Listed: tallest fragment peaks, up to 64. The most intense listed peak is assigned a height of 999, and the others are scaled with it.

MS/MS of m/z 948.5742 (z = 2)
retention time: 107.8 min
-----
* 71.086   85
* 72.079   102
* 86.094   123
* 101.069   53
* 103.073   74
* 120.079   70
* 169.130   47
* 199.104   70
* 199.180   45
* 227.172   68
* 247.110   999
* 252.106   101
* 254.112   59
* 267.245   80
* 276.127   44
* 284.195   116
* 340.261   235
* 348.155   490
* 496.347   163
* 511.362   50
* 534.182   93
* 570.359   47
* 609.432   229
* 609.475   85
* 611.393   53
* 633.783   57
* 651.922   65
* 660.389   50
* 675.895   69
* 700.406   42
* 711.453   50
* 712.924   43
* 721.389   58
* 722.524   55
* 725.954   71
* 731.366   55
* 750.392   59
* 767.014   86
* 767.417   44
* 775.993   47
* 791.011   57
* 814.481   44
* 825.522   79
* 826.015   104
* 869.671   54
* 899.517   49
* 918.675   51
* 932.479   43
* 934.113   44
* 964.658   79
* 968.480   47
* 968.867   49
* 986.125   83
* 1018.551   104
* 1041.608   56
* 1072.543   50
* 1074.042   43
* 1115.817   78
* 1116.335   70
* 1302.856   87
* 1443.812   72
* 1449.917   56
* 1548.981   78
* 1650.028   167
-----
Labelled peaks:
y2 +PM 247.110
y3 +T 348.155
y8 932.479
y13 1443.812
b2 +LI 227.172
b3 +L 340.261
b6 +LGV 609.432
b7 +I 722.524
b9 +NK 964.658
b12 +PLQ 1302.856
b12(2+) 651.922
b13 +F 1449.917
b14 +V 1548.981
b15 +T 1650.028
b15(2+) 825.522
a2 199.180
internal LLG 284.195
imm(V) 72.079
imm(L/I) 86.094
imm(F) 120.079
Ranking:
1. LILLGVINKPLQFVTPM | very high
Modifications: none
Molecular formula: C91H154N20O21S
Intensity explained: 54%
Backbone bonds with an ion: 10 of 16
Precursor neutral mass: 1895.134 Da
Peptide ends: one end was not made by the enzyme
Residues the ladder does not order: G5-V6, N8-K9, P10-Q12, P16-M17

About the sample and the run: Sample from Morus alba. Experimental condition: material: suspension culture cells; extract: total protein, phenol extraction, tryptic digest; treatment: control (unelicited); time: 72 h. Cleaved with trypsin. The spectra come from 6550 iFunnel Q-TOF LC/MS, and fragmentation was by CID.